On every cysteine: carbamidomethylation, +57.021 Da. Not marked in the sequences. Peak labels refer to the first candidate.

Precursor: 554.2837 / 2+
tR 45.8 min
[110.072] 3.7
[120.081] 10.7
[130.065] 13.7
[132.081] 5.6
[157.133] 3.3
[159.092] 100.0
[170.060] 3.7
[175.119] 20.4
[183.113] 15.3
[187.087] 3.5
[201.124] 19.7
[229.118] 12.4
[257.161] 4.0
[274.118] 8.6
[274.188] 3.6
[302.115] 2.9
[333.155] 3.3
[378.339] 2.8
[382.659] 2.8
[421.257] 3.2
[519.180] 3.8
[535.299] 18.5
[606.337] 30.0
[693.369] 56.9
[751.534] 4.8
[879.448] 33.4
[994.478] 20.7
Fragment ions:
- y1, 175.119
- y2, 274.188
- y3, 421.257
- y4, 535.299
- y5, 606.337
- y6, 693.369
- y7, 879.448
- y8, 994.478
- b2, 229.118
- y2-NH3, 257.161
- a2, 201.124
- int WS, 274.118
- int DW, 302.115
- int ANF, 333.155
- imm(F), 120.081
- imm(W), 159.092
Possible peptides:
1) LDWSANFVR: 0.99
Modified residues: none
Formula: C51H74N14O14
Theoretical neutral mass: 1106.5509 Da
Intensity explained: 85%
Bond coverage: 8 of 8
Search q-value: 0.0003

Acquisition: In terms of species, the sample is from Macrostomum lignano. The sample: strain: DV1; material: tail tissue; extract: deglycosylated. Protease for the digest: trypsin. Spectra were acquired by HCD fragmentation; the instrument was Q Exactive.